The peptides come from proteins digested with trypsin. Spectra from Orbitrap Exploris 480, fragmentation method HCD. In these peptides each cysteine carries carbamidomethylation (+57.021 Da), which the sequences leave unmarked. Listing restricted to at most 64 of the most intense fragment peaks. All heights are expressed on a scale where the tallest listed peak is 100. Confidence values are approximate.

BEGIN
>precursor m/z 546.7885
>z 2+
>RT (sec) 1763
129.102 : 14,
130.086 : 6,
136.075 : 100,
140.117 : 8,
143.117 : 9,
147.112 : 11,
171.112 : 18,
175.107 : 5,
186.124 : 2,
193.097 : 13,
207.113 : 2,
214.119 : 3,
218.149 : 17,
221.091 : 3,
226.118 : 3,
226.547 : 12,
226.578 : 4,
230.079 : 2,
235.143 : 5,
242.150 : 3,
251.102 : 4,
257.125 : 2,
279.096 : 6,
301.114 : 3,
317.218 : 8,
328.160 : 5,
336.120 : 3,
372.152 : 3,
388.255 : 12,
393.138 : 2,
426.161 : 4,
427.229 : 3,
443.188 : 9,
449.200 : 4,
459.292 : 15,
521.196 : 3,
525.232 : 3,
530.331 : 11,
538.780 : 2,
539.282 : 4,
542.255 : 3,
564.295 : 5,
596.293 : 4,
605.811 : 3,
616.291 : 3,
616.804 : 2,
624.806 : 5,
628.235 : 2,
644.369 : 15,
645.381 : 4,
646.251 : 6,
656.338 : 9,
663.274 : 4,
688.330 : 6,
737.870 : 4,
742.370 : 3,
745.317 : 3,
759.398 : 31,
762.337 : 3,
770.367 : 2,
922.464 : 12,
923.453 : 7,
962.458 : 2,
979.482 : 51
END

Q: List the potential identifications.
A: IGYDNAAAVAK
Probability: 99%

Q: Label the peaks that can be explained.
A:
mz,ion
136.075,immonium Y
979.482,y10
759.398,y8
171.112,b2
218.149,y2
644.369,y7
459.292,y5
129.102,y1-H2O
193.097,internal GY-CO
388.255,y4
922.464,y9
147.112,y1
530.331,y6
143.117,a2
317.218,y3
279.096,internal YD
130.086,y1-NH3
328.160,internal NAAA
251.102,internal YD-CO
449.200,b4
221.091,internal GY
301.114,internal DNA
214.119,internal AAA
336.120,internal GYD
742.370,y8-NH3
242.150,internal AAV
372.152,internal DNAA
257.125,internal NAA
393.138,internal YDN
230.079,internal DN
962.458,y10-NH3

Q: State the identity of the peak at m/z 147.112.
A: The signal at m/z 147.112 corresponds to y1, namely the last residue (K), charge 1+.

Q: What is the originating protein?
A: Fumarate hydratase 1, mitochondrial (FUM1, P93033), residues 444 to 454 (not unique: other genes encoding it, 5).